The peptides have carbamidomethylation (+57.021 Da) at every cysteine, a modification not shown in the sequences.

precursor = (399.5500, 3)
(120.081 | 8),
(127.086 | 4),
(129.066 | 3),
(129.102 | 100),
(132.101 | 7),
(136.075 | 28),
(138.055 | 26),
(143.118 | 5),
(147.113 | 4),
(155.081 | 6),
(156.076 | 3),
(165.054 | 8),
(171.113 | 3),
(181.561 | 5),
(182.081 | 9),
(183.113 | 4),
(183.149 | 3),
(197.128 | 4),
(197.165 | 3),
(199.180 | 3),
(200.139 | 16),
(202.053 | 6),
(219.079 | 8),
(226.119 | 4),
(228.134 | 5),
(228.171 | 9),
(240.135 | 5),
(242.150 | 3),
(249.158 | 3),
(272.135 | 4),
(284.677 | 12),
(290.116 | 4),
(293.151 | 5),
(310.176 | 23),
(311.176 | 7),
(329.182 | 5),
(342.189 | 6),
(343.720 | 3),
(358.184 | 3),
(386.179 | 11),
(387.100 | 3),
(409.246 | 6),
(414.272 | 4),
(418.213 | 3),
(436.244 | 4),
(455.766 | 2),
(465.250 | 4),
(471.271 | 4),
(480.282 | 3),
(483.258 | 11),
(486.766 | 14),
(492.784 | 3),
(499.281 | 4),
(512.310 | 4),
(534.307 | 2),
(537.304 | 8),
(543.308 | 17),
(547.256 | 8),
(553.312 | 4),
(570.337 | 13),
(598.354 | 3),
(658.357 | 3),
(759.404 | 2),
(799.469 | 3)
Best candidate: AM[Oxidation]AKEIGAVKY - 0.99
Modifications: oxidation on M2
Backbone bonds with an ion: 9 of 10
Protein match: Ras-related C3 botulinum toxin substrate 1 (RAC1, P63000)
Position in protein: 144-154
Taxon: Homo sapiens
Residues whose order the peaks leave open: A1-M2
Assigned peaks: 136.08 imm. Y | 155.08 b2-CH4SO | 182.08 y1 | 219.08 b2 | 226.12 b3-CH4SO | 228.13 int. GAV | 242.15 int. IGA | 290.12 b3 | 293.15 y2-NH3 | 310.18 y2 | 329.18 int. AKE | 409.25 y3 | 418.21 b4 | 480.28 y4 | 483.26 b5-CH4SO | 499.28 b10-H2O(2+) | 537.30 y5 | 547.26 b5

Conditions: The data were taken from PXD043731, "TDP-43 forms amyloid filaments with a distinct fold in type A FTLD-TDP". The sample under study is from Homo sapiens. Peptides were generated by digestion with chymotrypsin. MS/MS on Orbitrap Eclipse, fragmentation by HCD.